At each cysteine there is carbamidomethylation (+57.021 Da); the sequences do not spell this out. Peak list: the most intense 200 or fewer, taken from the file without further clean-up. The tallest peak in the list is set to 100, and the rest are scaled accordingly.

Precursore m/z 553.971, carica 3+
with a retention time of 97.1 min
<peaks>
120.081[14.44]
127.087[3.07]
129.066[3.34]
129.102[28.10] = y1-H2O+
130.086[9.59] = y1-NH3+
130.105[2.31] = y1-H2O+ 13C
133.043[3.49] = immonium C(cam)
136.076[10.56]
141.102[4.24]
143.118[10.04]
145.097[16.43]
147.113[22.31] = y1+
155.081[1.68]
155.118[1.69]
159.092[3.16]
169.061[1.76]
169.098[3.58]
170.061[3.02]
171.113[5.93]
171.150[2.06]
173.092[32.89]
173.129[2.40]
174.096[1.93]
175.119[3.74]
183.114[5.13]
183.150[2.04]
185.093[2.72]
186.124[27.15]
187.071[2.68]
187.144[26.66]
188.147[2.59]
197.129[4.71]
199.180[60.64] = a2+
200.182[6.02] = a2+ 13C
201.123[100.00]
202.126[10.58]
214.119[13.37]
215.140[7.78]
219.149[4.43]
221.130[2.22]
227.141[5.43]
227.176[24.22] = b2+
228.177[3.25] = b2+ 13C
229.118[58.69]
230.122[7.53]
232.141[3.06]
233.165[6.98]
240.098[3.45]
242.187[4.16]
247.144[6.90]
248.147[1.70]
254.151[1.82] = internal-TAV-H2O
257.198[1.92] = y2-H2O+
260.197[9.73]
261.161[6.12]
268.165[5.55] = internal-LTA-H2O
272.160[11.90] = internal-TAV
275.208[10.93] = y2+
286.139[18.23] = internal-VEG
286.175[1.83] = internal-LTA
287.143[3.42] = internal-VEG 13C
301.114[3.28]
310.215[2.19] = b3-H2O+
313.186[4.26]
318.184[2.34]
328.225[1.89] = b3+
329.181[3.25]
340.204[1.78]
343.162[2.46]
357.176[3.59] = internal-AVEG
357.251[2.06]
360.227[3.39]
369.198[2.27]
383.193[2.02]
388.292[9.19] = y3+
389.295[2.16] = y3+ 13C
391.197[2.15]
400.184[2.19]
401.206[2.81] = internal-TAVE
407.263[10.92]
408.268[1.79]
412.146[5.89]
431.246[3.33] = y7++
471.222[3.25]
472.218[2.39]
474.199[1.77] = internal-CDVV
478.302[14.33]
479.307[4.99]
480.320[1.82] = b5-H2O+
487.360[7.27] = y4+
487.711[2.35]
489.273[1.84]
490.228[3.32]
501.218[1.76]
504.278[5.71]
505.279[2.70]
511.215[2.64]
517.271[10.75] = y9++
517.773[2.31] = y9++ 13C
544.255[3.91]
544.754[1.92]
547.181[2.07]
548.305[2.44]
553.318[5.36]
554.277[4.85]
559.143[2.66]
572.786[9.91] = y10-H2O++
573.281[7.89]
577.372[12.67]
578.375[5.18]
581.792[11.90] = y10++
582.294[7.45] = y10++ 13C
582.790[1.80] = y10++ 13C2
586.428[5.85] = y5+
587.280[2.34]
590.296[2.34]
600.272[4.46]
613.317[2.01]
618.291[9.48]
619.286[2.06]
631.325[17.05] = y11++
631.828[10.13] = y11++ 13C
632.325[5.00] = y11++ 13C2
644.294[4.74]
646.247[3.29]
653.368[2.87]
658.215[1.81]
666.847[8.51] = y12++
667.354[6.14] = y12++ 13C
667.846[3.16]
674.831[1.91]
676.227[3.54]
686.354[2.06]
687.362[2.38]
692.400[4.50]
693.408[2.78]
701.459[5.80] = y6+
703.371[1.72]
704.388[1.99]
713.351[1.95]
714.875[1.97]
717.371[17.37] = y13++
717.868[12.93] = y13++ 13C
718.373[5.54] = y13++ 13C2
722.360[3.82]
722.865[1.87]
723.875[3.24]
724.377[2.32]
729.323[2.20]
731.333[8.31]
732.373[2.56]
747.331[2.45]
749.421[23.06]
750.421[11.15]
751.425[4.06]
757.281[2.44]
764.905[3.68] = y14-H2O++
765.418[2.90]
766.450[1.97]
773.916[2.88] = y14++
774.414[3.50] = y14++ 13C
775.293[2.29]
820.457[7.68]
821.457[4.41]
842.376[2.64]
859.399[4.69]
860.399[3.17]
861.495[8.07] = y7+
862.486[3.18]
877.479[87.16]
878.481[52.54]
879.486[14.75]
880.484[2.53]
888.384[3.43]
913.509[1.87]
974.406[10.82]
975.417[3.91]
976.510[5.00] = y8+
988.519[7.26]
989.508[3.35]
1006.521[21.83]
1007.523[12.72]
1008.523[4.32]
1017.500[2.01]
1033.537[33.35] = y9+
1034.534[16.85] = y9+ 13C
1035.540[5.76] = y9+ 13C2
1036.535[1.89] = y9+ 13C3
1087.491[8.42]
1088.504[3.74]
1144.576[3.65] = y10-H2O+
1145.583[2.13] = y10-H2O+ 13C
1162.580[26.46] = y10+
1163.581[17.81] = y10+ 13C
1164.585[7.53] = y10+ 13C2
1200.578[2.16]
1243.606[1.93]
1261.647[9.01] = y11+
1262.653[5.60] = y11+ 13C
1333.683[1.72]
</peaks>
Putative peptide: ILTAVEGDCDVVLKK - 0.99
PTMs: only the fixed ones; Chemical formula: C72H126N18O24S; Explained intensity: 35%; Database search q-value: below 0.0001; Precursor neutral mass: 1658.891 Da
Likely also present: NVVFIIDQSGSMHGR, charge 3, m/z 553.95; its peaks: 175.119 (y1+) | 214.119 (b2+) | 232.141 (y2+) | 313.186 (b3+) | 369.198 (y3+) | 644.294 (y6+) | 974.406 (y9+) | 1087.491 (y10+) | 1200.578 (y11+)

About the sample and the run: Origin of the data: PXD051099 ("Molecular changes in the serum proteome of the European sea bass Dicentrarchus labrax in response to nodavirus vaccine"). The sample under study is from Dicentrarchus labrax. The sample: material: blood serum. Protease: trypsin. The experiment used Orbitrap Exploris 480 as its mass spectrometer.